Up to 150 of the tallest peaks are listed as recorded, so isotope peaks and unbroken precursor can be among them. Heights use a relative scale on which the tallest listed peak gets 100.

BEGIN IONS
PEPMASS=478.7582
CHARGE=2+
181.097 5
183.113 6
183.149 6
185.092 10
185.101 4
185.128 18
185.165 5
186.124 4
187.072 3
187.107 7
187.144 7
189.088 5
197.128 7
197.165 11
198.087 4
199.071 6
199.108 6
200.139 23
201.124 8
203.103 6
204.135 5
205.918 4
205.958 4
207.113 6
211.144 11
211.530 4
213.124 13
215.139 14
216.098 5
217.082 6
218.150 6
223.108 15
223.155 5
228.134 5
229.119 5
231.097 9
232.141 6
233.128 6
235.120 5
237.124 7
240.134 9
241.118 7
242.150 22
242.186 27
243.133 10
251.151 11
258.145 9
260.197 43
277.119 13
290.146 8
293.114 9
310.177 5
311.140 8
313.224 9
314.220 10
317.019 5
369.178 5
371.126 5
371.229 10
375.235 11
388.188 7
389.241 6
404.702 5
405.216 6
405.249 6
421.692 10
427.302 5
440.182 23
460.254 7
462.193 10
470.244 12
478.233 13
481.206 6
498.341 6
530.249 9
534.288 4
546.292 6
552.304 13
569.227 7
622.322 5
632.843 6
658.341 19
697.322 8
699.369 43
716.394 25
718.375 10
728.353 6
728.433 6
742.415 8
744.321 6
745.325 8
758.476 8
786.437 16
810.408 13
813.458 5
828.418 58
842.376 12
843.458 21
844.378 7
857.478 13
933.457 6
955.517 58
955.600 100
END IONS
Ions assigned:
260.197,y2
389.241,y3
552.304,y4
699.369,y5
828.418,y6
258.145,b2
405.216,b3
697.322,b5
810.408,b6
242.186,y2-H2O
371.229,y3-H2O
534.288,y4-H2O
240.134,b2-H2O
241.118,b2-NH3
388.188,b3-NH3
470.244,precursor-NH3^2+
440.182,int. EFY
569.227,int. EFYE
Top hit: KEFYELK (confidence 99%)
Modifications: none
Elemental formula: C46H69N9O13
Bond coverage: 6 of 6
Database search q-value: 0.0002
Protein match: Proteasome subunit beta type-6 (PRE7, P23724)
Protein positions: 233-239
Taxon: Saccharomyces cerevisiae
Observed mass: 955.502 Da

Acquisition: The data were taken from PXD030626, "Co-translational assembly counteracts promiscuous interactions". Sample species: Saccharomyces cerevisiae. Sample conditions: material: affinity pull-down eluate. For digestion, trypsin was used. Measured on Orbitrap Fusion Lumos. Where isotope peaks gave a fragment's charge, it was converted to its singly charged m/z.